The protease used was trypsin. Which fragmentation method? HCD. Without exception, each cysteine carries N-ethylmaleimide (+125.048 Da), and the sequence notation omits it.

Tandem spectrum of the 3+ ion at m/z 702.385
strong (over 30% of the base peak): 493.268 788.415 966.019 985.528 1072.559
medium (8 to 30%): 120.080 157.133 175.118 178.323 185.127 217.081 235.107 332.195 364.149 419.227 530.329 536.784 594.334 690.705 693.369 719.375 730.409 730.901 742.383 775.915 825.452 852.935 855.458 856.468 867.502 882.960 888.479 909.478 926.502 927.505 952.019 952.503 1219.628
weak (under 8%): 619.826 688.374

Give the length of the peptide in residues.
The peptide has 19 residues.

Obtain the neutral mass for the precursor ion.
2104.133 Da; that is (m/z − 1.00728) times 3.

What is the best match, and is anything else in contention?
ALRDVLAQPAGPRDDELLR - 0.99

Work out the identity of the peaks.
ion	m/z
a2	157.133
y1	175.118
b2	185.127
y4	530.329
y11 2+	619.826
y13 2+	719.375
b14 2+	730.901
y14 2+	775.915
b15 2+	788.415
y15 2+	825.452
b16 2+	852.935
b8	867.502
y16 2+	882.960
b17 2+	909.478
y17-NH3 2+	952.503
b18 2+	966.019

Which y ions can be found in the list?
y1, y4, y11, y13, y14, y15 and y16.

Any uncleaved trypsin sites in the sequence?
n = 2; after R3 and R13.